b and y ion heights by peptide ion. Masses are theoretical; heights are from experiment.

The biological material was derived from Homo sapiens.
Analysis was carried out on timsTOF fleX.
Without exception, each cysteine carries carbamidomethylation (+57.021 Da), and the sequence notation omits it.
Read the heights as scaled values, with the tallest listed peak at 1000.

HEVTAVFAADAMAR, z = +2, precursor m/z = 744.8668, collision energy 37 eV
705.33 : 600 (y7+)
784.40 : 154 (b7+)
852.40 : 662 (y8+)
926.47 : 185 (b9+)
951.47 : 846 (y9+)
1022.51 : 846 (y10+)
1041.50 : 400 (b10+)
1123.56 : 308 (y11+)
1222.62 : 1000 (y12+)
1243.58 : 415 (b12+)

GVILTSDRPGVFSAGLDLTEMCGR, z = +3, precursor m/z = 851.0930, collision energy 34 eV
753.30 : 1000 (y6+)
806.88 : 377 (y15++)
842.47 : 447 (b8+)
843.45 : 283 (b17++)
855.40 : 465 (y16++)
866.39 : 283 (y7+)
899.99 : 358 (b18++)
950.51 : 729 (b19++)
981.41 : 264 (y8+)
990.97 : 579 (y18++)
1015.03 : 289 (b20++)
1034.48 : 478 (y19++)
1080.55 : 465 (b21++)
1085.01 : 151 (y20++)
1094.50 : 201 (y9+)
1095.62 : 69 (b11+)
1141.55 : 358 (y21++)
1151.52 : 151 (y10+)

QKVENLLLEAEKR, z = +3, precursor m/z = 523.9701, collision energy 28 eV
745.42 : 312 (y6+)
858.50 : 1000 (y7+)
938.57 : 143 (b8+)
971.59 : 559 (y8+)
1067.61 : 403 (b9+)
1085.63 : 506 (y9+)